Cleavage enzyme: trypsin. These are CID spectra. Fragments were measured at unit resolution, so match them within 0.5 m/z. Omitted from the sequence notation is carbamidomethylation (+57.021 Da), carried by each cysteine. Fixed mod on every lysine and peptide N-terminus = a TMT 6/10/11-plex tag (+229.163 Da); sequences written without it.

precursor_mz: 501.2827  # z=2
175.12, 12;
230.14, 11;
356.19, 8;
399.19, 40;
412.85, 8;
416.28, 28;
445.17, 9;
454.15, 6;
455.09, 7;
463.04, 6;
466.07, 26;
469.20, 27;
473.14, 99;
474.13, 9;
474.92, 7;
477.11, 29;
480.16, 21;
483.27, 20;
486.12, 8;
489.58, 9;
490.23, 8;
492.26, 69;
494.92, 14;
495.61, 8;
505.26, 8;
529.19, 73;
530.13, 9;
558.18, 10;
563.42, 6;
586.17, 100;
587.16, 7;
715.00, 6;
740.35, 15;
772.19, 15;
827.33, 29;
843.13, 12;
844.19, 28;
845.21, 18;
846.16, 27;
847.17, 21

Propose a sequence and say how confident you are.
GGELPGSR (almost certain, 99%)

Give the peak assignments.
175.12 -> y_1, 445.17 -> a_3, 455.09 -> b_3-H2O, 473.14 -> b_3, 474.13 -> b_3+i, 492.26 -> precursor-H2O(2+), 529.19 -> y_5, 530.13 -> y_5+i, 586.17 -> b_4, 587.16 -> b_4+i, 740.35 -> b_6, 827.33 -> b_7

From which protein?
PHD finger protein 24 (Phf24, Q80TL4), residues 37 to 44.

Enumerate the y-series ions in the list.
y1 and y5.

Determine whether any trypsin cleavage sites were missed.
No missed cleavages.